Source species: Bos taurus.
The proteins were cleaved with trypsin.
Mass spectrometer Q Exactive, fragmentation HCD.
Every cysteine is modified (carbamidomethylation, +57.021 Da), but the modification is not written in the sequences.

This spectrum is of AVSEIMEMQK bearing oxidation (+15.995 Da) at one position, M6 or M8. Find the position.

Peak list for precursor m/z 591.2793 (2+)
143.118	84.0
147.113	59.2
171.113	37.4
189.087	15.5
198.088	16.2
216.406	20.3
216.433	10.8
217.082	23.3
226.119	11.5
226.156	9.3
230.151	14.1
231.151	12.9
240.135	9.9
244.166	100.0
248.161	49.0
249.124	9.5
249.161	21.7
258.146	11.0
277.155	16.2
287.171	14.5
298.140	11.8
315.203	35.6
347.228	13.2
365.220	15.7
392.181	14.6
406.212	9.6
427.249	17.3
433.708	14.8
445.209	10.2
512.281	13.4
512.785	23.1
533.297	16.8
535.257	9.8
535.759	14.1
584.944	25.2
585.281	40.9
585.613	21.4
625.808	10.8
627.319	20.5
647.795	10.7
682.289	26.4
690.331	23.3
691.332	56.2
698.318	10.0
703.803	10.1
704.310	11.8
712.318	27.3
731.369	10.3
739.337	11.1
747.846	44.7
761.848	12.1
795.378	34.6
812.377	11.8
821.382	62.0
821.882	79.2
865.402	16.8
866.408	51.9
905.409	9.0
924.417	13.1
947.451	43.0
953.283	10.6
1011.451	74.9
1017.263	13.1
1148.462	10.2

The modification is on M6: AVSEIM(+15.99)EMQK. The ions y3 at 406.212 and y4 at 535.257 fit M6 and not M8.

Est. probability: 98%
Peaks accounted for: a2 (143.118), y1 (147.113), b2 (171.113), a3 (230.151), b3-H2O (240.135), b3 (258.146), y3 (406.212), y4 (535.257), y5 (682.289), y6 (795.378), y7 (924.417), y8-CH4SO (947.451), y8 (1011.451)